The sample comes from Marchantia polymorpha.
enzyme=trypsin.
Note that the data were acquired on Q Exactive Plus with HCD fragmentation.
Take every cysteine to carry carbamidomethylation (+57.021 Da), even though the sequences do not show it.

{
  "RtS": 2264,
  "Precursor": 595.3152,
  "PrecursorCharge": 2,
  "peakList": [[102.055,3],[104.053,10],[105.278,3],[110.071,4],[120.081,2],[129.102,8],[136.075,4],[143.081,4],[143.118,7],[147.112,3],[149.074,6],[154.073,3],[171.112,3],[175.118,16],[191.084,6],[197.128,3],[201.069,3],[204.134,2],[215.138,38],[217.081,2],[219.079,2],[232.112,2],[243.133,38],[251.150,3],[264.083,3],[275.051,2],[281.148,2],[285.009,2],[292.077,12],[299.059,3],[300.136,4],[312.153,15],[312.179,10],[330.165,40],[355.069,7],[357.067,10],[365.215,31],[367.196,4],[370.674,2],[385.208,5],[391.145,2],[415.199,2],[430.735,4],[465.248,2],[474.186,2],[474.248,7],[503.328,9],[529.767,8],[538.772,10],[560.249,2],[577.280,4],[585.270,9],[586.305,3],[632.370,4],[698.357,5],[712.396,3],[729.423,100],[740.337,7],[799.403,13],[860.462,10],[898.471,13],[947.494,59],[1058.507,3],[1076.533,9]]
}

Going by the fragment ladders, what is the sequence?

With m/z 595.3152 and charge 2+, the precursor has a neutral mass of 1188.616 Da.

y series, C-terminal end first, starting from the mass of water plus a proton (19.018):
y1 175.118: +156.100 = R
y 503.328: +328.210 = an open gap
y 632.370: +129.042 = E
y 729.423: +97.053 = P
y 860.462: +131.039 = M
y 947.494: +87.032 = S
y 1076.533: +129.039 = E
Subtract the last y ion from the whole peptide (MH+): 113.09 = L/I

b series read N-terminus first; origin at a proton (1.007):
b2 243.133: +242.126 = a gap that may be E + L/I, or K + N (this step gives no order)
b3 330.165: +87.032 = S

The steps fix LESMPE(328.210 Da)R, where a mass stands for residues that they leave open. Each L may be isoleucine.

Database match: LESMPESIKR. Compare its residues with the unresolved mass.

The gap of 328.210 is SIK, calculated 328.211.
Total: 1188.617 Da calculated, 1188.616 Da from the precursor.

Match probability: 99%
Annotated peaks: y6 (729.423) | y8 (947.494) | b3 (330.165) | b2 (243.133) | a2 (215.138) | y6++ (365.215) | y1 (175.118) | b3-H2O (312.153) | y9++ (538.772) | immonium M (104.053) | y7 (860.462) | y4 (503.328) | y9 (1076.533) | y9-H2O++ (529.767) | y8++ (474.248) | int(SM-CO) (191.084) | y7++ (430.735) | y5 (632.370) | y6-NH3 (712.396) | prec-H2O++ (586.305) | int(SM-H2O) (201.069) | immonium E (102.055) | y8-H2O++ (465.248) | int(ES) (217.081) | int(SM) (219.079)
Probable co-eluting peptide: MCVTLSADHR (2+, m/z 595.28): b2 (292.077) | y2 (312.179) | b3 (391.145) | y5 (585.270) | y6 (698.357) | y7 (799.403) | y8 (898.471) | y9 (1058.507)